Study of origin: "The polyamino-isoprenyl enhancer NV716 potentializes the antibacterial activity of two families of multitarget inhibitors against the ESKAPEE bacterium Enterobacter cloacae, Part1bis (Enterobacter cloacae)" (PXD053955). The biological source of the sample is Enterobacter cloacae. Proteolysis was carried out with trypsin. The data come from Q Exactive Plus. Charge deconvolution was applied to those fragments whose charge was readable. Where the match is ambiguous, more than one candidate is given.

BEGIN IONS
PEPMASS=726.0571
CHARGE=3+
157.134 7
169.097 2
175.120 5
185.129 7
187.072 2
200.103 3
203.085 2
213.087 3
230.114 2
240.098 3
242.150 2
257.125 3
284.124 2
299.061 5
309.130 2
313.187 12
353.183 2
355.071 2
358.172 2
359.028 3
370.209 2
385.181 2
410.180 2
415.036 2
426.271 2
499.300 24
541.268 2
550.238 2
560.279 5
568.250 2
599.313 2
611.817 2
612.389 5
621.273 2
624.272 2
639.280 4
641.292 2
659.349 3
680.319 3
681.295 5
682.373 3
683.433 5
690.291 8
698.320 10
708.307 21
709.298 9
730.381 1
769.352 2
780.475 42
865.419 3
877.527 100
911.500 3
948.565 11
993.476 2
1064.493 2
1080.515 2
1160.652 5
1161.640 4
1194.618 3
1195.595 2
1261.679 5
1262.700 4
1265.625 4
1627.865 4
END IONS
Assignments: [(157.134, "a_2+"), (169.097, "int. AP"), (175.120, "y_1+"), (185.129, "b_2+"), (200.103, "int. AQ"), (242.150, "int. QL"), (257.125, "int. QQ"), (313.187, "b_3+"), (370.209, "int. QLQ"), (385.181, "int. QQQ"), (426.271, "b_4+"), (499.300, "y_4+"), (612.389, "y_5+"), (780.475, "y_7+"), (877.527, "y_8+"), (948.565, "y_9+"), (1160.652, "y_11-H2O+"), (1161.640, "y_11-NH3+")]
Match: IAQLQQQM[Carbamidomethyl]TEAPPALPVQR
Estimated confidence: 45%
Not ruled out: [Carbamidomethyl]-IAQLQQQMTEAPPALPVQR (10%)
Observed mass: 2175.149 Da